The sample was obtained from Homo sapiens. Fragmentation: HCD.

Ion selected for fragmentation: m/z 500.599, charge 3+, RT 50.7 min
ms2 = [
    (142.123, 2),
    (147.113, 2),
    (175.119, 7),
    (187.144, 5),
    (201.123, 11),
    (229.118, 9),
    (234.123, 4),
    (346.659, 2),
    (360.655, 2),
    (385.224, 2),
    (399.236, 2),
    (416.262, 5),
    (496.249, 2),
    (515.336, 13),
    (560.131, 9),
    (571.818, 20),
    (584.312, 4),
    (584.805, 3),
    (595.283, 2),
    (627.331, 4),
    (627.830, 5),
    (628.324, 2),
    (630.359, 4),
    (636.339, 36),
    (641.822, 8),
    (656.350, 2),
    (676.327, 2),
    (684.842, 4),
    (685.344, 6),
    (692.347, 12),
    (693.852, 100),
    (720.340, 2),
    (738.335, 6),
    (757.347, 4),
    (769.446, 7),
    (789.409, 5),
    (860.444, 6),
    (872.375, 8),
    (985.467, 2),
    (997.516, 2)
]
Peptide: IDELRNEDVQLR (99%)
Mods: none
Intensity explained: 68%
Order taken from the database: L4-E7, Q10-L11
Assigned peaks:
175.119 → y1
416.262 → y3
515.336 → y4
630.359 → y5
571.818 → y9++
636.339 → y10++
693.852 → y11++
229.118 → b2
985.467 → b8
399.236 → y3-NH3
627.331 → y10-H2O++
627.830 → y10-NH3++
684.842 → y11-H2O++
685.344 → y11-NH3++
201.123 → a2